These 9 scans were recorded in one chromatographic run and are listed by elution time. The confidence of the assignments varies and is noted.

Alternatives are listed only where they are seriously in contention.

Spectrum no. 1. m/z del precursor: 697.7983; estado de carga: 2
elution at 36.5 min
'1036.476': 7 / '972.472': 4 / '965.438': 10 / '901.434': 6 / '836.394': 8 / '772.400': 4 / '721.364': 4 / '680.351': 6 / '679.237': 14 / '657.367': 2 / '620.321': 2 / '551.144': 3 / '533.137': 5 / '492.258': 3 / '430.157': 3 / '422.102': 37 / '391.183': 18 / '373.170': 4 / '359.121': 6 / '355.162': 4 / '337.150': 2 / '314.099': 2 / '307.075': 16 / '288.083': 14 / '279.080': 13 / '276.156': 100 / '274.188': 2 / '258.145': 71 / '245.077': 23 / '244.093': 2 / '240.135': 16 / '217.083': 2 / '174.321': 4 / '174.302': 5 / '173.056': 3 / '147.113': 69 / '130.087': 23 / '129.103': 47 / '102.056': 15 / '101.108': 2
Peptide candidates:
#1 DGDAAEDTQAM(+15.99)VR, probability 0.90
Formula: C53H87N17O25S
Source protein: ATP-dependent RNA helicase DDX54 (DDX54, A0A8V0ZFN9)
Protein's organism: Gallus gallus
Neutral mass: 1393.582 Da
Order taken from the database: D1-G2, A10-M11, V12-R13
Peaks accounted for:
- imm(E), 102.056
- b2, 173.056
- y2, 274.188
- b3, 288.083
- b4, 359.121
- b5, 430.157
- y4, 492.258
- y5, 620.321
- y6-CH4SO, 657.367
- y6, 721.364
- y7-CH4SO, 772.400
- y7, 836.394
- y8-CH4SO, 901.434
- y8, 965.438
- y9-CH4SO, 972.472
- y9, 1036.476

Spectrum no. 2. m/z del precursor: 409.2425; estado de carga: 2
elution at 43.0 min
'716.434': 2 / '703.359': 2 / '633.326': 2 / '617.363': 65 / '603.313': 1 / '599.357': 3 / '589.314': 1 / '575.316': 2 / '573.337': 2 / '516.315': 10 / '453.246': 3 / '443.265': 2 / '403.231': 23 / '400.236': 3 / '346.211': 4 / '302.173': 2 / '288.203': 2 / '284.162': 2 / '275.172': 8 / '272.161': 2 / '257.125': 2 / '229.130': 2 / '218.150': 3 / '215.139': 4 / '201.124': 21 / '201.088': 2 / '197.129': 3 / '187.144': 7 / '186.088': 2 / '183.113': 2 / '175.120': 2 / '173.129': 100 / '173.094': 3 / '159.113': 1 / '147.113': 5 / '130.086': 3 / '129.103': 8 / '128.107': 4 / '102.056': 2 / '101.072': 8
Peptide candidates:
#1 TVTLGAGAK, probability 0.99
Formula: C35H64N10O12
Neutral mass: 816.470 Da
Order taken from the database: none
Peaks accounted for:
- y1-H2O, 129.103
- y1-NH3, 130.086
- y1, 147.113
- a2, 173.129
- b2-H2O, 183.113
- int GAG, 186.088
- int TL-CO, 187.144
- int TL-H2O, 197.129
- b2, 201.124
- int TL, 215.139
- y2, 218.150
- int GAGA, 257.125
- int TLG, 272.161
- y3, 275.172
- b3-H2O, 284.162
- b3, 302.173
- y4, 346.211
- p-H2O^2+, 400.236
- y5, 403.231
- y6, 516.315
- y7-H2O, 599.357
- y7, 617.363
- y8, 716.434

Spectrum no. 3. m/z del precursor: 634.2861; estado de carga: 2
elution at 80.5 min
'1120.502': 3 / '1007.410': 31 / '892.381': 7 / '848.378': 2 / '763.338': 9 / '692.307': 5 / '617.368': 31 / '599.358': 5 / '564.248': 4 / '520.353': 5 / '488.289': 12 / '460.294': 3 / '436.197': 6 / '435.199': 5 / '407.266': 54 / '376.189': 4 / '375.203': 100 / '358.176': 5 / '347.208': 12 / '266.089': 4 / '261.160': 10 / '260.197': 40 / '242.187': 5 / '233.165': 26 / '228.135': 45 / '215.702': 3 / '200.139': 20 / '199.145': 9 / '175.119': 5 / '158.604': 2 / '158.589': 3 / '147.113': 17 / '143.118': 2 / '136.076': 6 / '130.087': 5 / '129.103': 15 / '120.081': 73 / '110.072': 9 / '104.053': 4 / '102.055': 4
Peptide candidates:
#1 FLDEAQEEMR, probability 0.99
Formula: C53H82N14O20S
Neutral mass: 1266.558 Da
Order taken from the database: E8-M9
Peaks accounted for:
- imm(E), 102.055
- imm(M), 104.053
- imm(F), 120.081
- y1, 175.119
- a2, 233.165
- b2, 261.160
- b3-H2O, 358.176
- b3, 376.189
- y3, 435.199
- y4, 564.248
- y5, 692.307
- y6, 763.338
- y7, 892.381
- y8, 1007.410
- y9, 1120.502

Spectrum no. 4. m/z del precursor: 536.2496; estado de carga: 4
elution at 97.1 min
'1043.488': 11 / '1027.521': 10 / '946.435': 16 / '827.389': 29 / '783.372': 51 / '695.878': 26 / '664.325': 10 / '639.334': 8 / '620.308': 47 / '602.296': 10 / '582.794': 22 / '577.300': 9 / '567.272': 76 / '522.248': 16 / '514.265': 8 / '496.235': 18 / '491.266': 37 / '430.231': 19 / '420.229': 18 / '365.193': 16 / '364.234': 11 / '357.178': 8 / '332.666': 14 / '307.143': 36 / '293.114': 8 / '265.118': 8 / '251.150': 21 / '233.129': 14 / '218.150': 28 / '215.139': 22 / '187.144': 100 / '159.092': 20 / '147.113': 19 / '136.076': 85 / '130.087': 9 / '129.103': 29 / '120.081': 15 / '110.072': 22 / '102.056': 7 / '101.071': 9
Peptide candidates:
#1 QEVPSWLENM(+15.99)AYEQHHK, probability 0.60
#2 something else, probability 0.40
Neutral mass: 2140.969 Da
Peaks accounted for:
- a1, 101.071
- imm(E), 102.056
- imm(H), 110.072
- y1-H2O, 129.103
- y1-NH3, 130.087
- imm(Y), 136.076
- y1, 147.113
- imm(W), 159.092
- b3, 357.178

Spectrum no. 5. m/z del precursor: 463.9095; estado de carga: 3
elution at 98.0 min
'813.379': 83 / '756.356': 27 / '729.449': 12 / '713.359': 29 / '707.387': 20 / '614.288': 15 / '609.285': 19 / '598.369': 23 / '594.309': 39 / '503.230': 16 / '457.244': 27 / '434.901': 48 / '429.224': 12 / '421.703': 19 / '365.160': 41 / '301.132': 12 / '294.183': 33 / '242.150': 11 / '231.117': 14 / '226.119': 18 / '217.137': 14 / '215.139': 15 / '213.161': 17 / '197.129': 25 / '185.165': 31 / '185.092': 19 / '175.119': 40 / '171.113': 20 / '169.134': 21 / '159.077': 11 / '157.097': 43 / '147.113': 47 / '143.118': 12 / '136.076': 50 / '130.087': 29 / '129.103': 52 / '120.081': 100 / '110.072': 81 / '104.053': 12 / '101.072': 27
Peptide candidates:
#1 SPQELQLHYFK, probability 0.99
Formula: C65H96N16O18
Neutral mass: 1388.707 Da
Order taken from the database: Q3-Q6
Peaks accounted for:
- imm(Q), 101.072
- imm(H), 110.072
- imm(F), 120.081
- y1-H2O, 129.103
- y1-NH3, 130.087
- imm(Y), 136.076
- y1, 147.113
- a2, 157.097
- b2, 185.092
- int PQ, 226.119
- int LQ, 242.150
- y2, 294.183
- int HY, 301.132
- y10^3+, 434.901
- y3, 457.244
- y4, 594.309
- y5, 707.387

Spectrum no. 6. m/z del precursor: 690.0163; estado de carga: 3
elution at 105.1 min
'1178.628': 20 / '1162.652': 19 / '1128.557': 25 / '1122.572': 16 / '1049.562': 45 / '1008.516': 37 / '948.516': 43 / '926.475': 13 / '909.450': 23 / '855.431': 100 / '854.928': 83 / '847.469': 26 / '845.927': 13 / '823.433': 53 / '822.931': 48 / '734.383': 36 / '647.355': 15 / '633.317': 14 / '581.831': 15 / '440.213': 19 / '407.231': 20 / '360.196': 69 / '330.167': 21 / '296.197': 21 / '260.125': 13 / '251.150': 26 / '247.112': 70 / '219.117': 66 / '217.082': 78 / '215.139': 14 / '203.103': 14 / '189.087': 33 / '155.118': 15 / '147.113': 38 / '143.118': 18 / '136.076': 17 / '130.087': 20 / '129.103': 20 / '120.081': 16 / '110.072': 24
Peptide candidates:
#1 M(+15.99)VIPGGIDVHTHLQM(+15.99)PYK, probability 0.60
#2 something else, probability 0.40
Neutral mass: 2067.027 Da
Peaks accounted for:
- imm(H), 110.072
- y1-H2O, 129.103
- y1-NH3, 130.087
- imm(Y), 136.076
- y1, 147.113
- a2, 219.117
- b2, 247.112
- b3-CH4SO, 296.197
- b3, 360.196
- y3, 407.231
- int PGGID, 440.213
- y15-CH4SO^2+, 822.931
- y15-CH4SO^2+ iso1, 823.433
- y15-H2O^2+, 845.927
- y15^2+, 854.928
- y15^2+ iso1, 855.431
Likely also present: TTGIVETHFTFK, charge 2, m/z 690.86; its peaks: b2 203.103, b3 260.125, y7 909.450, y8 1008.516, y10 1178.628

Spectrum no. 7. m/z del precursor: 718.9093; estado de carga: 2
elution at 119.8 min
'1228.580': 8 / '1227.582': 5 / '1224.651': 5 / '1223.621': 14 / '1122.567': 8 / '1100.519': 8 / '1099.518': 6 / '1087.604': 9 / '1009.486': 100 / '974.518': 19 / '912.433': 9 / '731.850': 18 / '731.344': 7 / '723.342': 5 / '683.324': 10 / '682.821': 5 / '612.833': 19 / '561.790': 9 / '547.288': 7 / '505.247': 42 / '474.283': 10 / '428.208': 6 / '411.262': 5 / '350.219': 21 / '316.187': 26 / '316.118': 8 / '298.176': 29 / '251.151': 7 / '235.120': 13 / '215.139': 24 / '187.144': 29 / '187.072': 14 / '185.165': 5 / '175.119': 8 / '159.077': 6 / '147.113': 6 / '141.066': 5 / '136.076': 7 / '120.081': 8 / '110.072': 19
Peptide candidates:
#1 LVHLGVDLSQVEK, probability 0.90
Formula: C64H109N17O20
Source protein: Transcription termination factor 3, mitochondrial (MTERF3, Q5ZJC8)
Protein's organism: Gallus gallus
Neutral mass: 1435.804 Da
Order taken from the database: L1-V2, G5-E12
Peaks accounted for:
- imm(H), 110.072
- y1, 147.113
- a2, 185.165
- b3, 350.219
- y11^2+, 612.833
- y9, 974.518
- y10, 1087.604
- y11, 1224.651
Likely also present: TLTLPGHEDWIR, charge 2, m/z 719.38; its peaks: y1 175.119, b2 215.139, b3 316.187, y3 474.283, y7 912.433, y8 1009.486, y9 1122.567, y10 1223.621

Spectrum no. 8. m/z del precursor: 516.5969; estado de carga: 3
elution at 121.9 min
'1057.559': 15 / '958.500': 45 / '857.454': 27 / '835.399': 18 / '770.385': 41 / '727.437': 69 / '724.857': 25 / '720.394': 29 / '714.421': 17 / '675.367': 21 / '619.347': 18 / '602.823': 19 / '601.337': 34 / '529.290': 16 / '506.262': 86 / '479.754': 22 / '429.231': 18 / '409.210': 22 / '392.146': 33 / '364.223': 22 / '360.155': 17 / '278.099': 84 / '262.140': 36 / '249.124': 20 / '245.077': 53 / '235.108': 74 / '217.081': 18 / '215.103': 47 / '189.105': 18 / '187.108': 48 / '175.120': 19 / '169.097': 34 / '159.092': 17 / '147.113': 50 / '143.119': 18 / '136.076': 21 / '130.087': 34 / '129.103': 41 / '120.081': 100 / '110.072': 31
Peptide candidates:
#1 VDEFVTHTLPFDK, probability 0.99
Formula: C72H106N16O22
Source protein: S-(hydroxymethyl)glutathione dehydrogenase (RCJMB04_12i19, Q5ZK81)
Protein's organism: Gallus gallus
Neutral mass: 1546.769 Da
Order taken from the database: none
Peaks accounted for:
- imm(H), 110.072
- imm(F), 120.081
- y1-H2O, 129.103
- y1-NH3, 130.087
- y1, 147.113
- a2, 187.108
- b2, 215.103
- int DE-CO, 217.081
- int DE, 245.077
- y2, 262.140
- int PFD, 360.155
- int DEF, 392.146
- y3, 409.210
- y7^2+, 429.231
- y8^2+, 479.754
- y4, 506.262
- y9^2+, 529.290
- y5-H2O, 601.337
- y10^2+, 602.823
- y5, 619.347
- y6, 720.394
- y12^2+, 724.857
- y7, 857.454
- y8, 958.500

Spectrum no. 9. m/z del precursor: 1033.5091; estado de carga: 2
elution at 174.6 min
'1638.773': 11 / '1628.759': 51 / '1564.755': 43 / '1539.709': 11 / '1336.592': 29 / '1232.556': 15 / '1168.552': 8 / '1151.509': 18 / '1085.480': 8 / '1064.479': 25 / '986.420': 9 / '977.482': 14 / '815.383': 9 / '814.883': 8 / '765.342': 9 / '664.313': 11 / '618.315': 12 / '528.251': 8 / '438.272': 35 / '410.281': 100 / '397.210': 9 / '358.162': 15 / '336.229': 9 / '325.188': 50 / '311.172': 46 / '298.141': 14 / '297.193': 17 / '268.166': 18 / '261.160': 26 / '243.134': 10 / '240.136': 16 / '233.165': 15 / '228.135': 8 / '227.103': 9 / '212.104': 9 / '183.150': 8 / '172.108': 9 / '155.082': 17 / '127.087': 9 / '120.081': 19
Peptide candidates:
#1 GPLGIPEAVFVEDVDSFM(+15.99)K, probability 0.90
Formula: C94H144N20O30S
Source protein: Prefoldin subunit 3 (PICALML, A0A8V0YM65)
Protein's organism: Gallus gallus
Neutral mass: 2065.004 Da
Order taken from the database: G1-P2, P6-V9, E12-D15, S16-K19
Peaks accounted for:
- imm(F), 120.081
- a2, 127.087
- b2, 155.082
- b3, 268.166
- a4, 297.193
- int PEA, 298.141
- b4, 325.188
- int GIPE, 397.210
- b5, 438.272
- y4, 528.251
- y14^2+, 814.883
- y14^2+ iso1, 815.383
- y8, 986.420
- y9, 1085.480
- y10-CH4SO, 1168.552
- y10, 1232.556
- y14-CH4SO, 1564.755
- y14, 1628.759

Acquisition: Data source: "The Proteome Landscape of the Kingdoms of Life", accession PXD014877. The sample: organism: Gallus gallus; fraction: high-pH fraction 7. The digesting enzyme was trypsin. Instrument: Q Exactive; fragmentation: HCD.